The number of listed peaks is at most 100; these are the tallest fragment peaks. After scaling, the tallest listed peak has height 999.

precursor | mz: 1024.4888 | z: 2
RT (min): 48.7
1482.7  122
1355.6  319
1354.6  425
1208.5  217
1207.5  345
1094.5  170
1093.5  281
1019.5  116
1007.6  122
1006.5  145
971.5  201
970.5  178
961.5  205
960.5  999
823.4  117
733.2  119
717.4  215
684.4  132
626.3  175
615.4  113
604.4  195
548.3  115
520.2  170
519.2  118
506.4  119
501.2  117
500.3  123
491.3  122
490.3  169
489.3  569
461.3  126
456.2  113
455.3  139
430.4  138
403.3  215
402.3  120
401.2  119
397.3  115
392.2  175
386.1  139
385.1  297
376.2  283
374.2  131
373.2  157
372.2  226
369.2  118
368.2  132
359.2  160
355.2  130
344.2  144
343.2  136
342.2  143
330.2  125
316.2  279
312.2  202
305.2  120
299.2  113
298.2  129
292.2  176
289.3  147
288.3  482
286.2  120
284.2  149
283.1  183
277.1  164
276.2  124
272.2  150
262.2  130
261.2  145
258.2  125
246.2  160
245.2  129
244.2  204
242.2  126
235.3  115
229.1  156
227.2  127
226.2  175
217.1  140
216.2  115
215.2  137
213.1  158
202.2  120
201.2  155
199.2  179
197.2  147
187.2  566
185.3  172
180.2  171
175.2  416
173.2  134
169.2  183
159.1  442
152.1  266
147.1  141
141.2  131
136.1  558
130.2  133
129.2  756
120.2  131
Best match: SVESYKFNGW[Trp->Kynurenin]ELDINSR (very likely)
Molecular formula: C90H134N24O31
Error: -0.8 ppm
Bonds covered: 12 of 16
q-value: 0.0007
Organism: Escherichia coli
Explained peaks: 175.2 -> y1; 376.2 -> y3; 489.3 -> y4; 604.4 -> y5; 717.4 -> y6; 1093.5 -> y9; 1207.5 -> y10; 1354.6 -> y11; 1482.7 -> y12; 187.2 -> b2; 316.2 -> b3; 403.3 -> b4; 244.2 -> y2-H2O; 359.2 -> y3-NH3; 1019.5 -> y8-NH3; 169.2 -> b2-H2O; 298.2 -> b3-H2O; 385.1 -> b4-H2O; 548.3 -> b5-H2O; 159.1 -> a2; 288.3 -> a3; 823.4 -> b7-H2O or y13++; 120.2 -> immonium F; 136.1 -> immonium Y; 490.3 -> y4 isotope; 1094.5 -> y9 isotope; 1208.5 -> y10 isotope; 1355.6 -> y11 isotope

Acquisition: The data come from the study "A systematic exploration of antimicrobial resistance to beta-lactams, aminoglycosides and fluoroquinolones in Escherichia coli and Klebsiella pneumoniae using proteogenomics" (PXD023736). The sample analysed here came from Escherichia coli. Sample conditions: material: cell pellet; medium: Mueller-Hinton II broth; time: overnight culture. Digestion enzyme: trypsin. Run on Orbitrap Fusion Lumos, fragmented with HCD. Expect fragment mass errors of up to 0.5 m/z.